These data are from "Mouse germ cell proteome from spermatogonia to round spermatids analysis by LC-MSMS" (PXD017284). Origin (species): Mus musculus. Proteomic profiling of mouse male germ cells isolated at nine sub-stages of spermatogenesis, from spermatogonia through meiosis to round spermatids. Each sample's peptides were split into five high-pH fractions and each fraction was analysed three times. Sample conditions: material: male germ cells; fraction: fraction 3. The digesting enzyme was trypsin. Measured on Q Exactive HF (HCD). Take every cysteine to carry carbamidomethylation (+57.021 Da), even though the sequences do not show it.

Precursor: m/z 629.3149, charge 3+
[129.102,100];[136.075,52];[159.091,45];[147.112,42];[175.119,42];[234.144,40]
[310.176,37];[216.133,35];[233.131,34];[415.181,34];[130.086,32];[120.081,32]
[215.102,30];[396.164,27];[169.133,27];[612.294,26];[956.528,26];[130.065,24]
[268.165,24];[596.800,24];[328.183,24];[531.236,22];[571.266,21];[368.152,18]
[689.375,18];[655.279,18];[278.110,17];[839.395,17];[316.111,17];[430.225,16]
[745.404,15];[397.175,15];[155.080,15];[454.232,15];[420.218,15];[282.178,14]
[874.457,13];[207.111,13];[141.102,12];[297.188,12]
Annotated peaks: 175.119 = y1; 233.131 = a2; 571.266 = b11++; 874.457 = y8
Proposed peptides: {"M[+15.9949]LQAALSGSHEASGEILR": "55%"}
Precursor neutral mass: 1884.923 Da